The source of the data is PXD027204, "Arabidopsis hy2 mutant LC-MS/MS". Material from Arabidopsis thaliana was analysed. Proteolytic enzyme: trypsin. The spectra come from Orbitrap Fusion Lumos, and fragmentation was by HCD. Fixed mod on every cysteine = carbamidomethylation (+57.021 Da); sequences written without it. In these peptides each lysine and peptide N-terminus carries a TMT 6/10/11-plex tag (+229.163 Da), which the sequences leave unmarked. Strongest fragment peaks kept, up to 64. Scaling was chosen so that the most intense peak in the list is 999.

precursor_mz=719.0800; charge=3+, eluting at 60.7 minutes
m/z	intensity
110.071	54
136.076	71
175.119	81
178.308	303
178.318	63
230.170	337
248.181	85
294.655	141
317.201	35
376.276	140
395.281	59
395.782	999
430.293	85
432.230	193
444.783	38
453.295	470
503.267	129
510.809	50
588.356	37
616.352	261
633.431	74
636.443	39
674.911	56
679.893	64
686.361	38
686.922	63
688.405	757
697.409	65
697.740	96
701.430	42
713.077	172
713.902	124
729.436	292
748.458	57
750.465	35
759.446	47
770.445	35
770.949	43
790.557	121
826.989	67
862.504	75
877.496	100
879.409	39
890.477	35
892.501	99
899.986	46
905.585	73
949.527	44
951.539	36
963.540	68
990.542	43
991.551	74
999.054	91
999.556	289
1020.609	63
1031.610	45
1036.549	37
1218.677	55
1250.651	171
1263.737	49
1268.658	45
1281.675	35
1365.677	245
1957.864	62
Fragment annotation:
| m/z | ion |
|---|---|
| 376.276 | y1 |
| 790.557 | y3 |
| 395.782 | y3^2+ |
| 905.585 | y4 |
| 453.295 | y4^2+ |
| 1020.609 | y5 |
| 510.809 | y5^2+ |
| 1263.737 | y8 |
| 713.902 | y9^2+ |
| 770.445 | y10^2+ |
| 826.989 | y11^2+ |
| 862.504 | y12^2+ |
| 317.201 | b1 |
| 432.230 | b2 |
| 503.267 | b3 |
| 616.352 | b4 |
| 729.436 | b5 |
| 892.501 | b6 |
| 949.527 | b7 |
| 1036.549 | b8 |
| 1250.651 | b10 |
| 1365.677 | b11 |
| 890.477 | b13^2+ |
| 444.783 | y4-NH3^2+ |
| 588.356 | a4 |
| 713.077 | precursor-H2O^3+ |
| 136.076 | Imm-Y |
| 230.170 | whole tag |
| 770.949 | y10^2+ M+1 |
Likeliest peptide: SDALLYGSVDN(deam)GKK
Posterior probability: 99%
PTMs: deamidation on N11; Calculated mass: 2154.2141 Da; Intensity explained: 57%; Bonds covered: 12 of 13; Precursor neutral mass: 2154.218 Da; Order taken from the database: G12-K13